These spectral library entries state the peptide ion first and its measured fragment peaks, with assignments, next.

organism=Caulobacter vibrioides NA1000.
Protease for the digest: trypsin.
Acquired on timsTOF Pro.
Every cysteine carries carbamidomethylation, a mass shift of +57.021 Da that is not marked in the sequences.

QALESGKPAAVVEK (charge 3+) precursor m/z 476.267
[258.14,13] = y2-H2O
[310.14,9]
[311.21,14]
[324.98,8]
[357.21,10] = y7++
[357.23,7]
[375.22,7] = y3
[377.20,7]
[387.19,8] = int. LESG
[388.71,11]
[410.27,10]
[425.75,13]
[438.16,9]
[438.27,14] = int. PAAVV
[439.27,21]
[454.26,10]
[462.42,8]
[474.29,28] = y4
[493.79,10]
[494.27,7]
[511.25,9] = b5-H2O
[517.79,21] = b11-H2O++
[540.30,9]
[545.33,16] = y5
[548.81,16]
[549.30,8]
[552.29,13]
[567.31,7] = b12-H2O++
[568.27,13] = b6-H2O
[582.81,11]
[616.36,21] = y6
[624.30,19]
[713.42,100] = y7
[836.45,14]
[840.46,13]
[899.54,8]
[935.49,46] = b10-H2O
[985.58,10]
[1114.61,39] = y11
[1152.60,8]
ID confidence: 99%

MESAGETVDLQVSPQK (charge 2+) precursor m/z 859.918
[348.12,7] = b3
[372.23,23] = y3
[400.18,5]
[401.15,14] = b4-H2O
[419.16,11] = b4
[459.26,31] = y4
[476.18,4] = b5
[544.24,6]
[558.33,13] = y5
[560.22,3]
[587.22,4] = b6-H2O
[605.23,18] = b6
[686.38,10] = y6
[688.24,4]
[689.26,4]
[696.83,7]
[697.32,6]
[706.28,11] = b7
[750.35,6]
[794.40,4] = y15++
[799.47,5] = y7
[805.33,10] = b8
[850.93,7] = parent-H2O++
[861.92,6]
[914.49,14]
[914.50,9] = y8
[1000.50,5]
[1013.56,13] = y9
[1033.45,11] = b10
[1078.48,4]
[1114.61,29] = y10
[1260.57,7] = b12
[1300.66,9] = y12
[1371.70,7] = y13
[1373.64,5]
[1458.74,22] = y14
[1700.81,15]
[1717.73,3]
[1718.83,100] = parent
[1720.89,21]
ID confidence: 99%

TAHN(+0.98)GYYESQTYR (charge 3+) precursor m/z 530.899
[209.10,4] = int. AH
[293.11,5] = int. YE
[338.18,8] = y2
[364.88,4]
[365.66,4]
[368.16,4]
[390.67,7]
[421.21,4]
[428.19,4]
[439.17,4]
[439.23,38] = y3
[441.23,7]
[447.52,5]
[460.18,10] = b8-H2O++
[462.18,4]
[472.96,4]
[473.18,5]
[474.18,7]
[482.20,8] = b5
[528.21,5]
[532.93,4]
[534.94,4]
[550.26,13] = y4-NH3
[550.28,7]
[567.29,50] = y4
[617.27,4] = a6
[619.29,24]
[627.25,11] = b11++
[636.31,6] = y5-H2O
[637.25,5]
[637.29,19] = y5-NH3
[645.26,64] = b6
[654.32,100] = y5
[748.33,14]
[765.34,27] = y6-H2O
[780.33,22] = a7
[783.36,27] = y6
[808.33,36] = b7
[909.37,8] = a8
[937.37,13] = b8
ID confidence: 90%

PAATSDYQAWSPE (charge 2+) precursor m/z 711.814
[238.11,7]
[240.13,7] = b3
[245.11,100] = y2
[252.11,9]
[332.14,74] = y3
[473.22,9]
[501.18,7]
[525.24,6] = b6-H2O
[543.24,30] = b6
[558.22,7]
[583.31,6]
[595.23,7]
[602.76,7]
[621.62,7]
[630.27,12]
[641.25,6]
[666.27,8]
[689.30,7]
[704.21,7]
[706.29,20]
[706.31,16] = b7
[737.30,14]
[751.31,18]
[817.34,12] = b8-NH3
[834.36,40] = b8
[877.36,7]
[905.39,37] = b9
[907.40,11]
[924.41,7]
[992.41,19]
[1031.45,7]
[1063.48,24] = a10
[1073.46,7] = b10-H2O
[1091.48,12] = b10
[1151.52,6]
[1160.50,25] = b11-H2O
[1177.51,36]
[1179.51,45]
[1183.47,7] = y10
[1403.62,16]
ID confidence: 99%

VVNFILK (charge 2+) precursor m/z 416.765
[214.12,24]
[217.09,9]
[233.16,9]
[234.12,45]
[234.12,54]
[260.21,11]
[262.12,10]
[313.18,8] = b3
[317.15,9]
[347.19,17]
[347.20,8]
[358.19,13]
[361.15,15]
[361.17,8]
[373.19,12]
[373.28,11] = y3
[374.28,13]
[375.20,22] = int. NFI
[376.21,43]
[386.17,10]
[397.17,9]
[403.20,9]
[407.26,9]
[408.26,10]
[429.25,10]
[460.25,13] = b4
[474.27,19]
[489.29,8]
[504.28,9]
[520.35,30] = y4
[521.36,44]
[553.28,12]
[603.36,11]
[634.35,14]
[634.39,100] = y5
[648.36,11]
[662.34,16]
[716.43,26] = y6-NH3
[733.38,18]
[733.46,65] = y6
ID confidence: 95%